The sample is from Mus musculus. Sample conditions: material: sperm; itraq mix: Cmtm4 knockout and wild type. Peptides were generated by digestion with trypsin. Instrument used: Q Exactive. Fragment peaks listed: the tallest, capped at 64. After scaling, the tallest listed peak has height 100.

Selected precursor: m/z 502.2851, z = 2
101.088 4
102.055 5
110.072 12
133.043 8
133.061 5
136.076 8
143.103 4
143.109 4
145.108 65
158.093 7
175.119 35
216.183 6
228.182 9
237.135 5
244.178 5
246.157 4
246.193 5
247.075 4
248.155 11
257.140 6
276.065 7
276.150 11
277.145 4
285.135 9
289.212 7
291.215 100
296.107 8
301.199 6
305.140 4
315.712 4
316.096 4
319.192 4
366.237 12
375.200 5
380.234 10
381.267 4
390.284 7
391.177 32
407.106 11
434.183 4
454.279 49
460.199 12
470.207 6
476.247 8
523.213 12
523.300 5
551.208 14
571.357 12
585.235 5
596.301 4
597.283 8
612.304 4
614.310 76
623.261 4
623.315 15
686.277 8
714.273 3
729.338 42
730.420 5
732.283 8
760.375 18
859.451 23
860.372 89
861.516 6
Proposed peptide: [+144.1021]-ETLQNVR (confidence 0.60)
Precursor neutral mass: 1002.556 Da
Marked peaks:
* 175.119 = y(1)
* 730.420 = y(6)
* 375.200 = b(2)
* 158.093 = y(1)-NH3
* 246.157 = a(1)
* 102.055 = imm(E)
* 145.108 = cleaved tag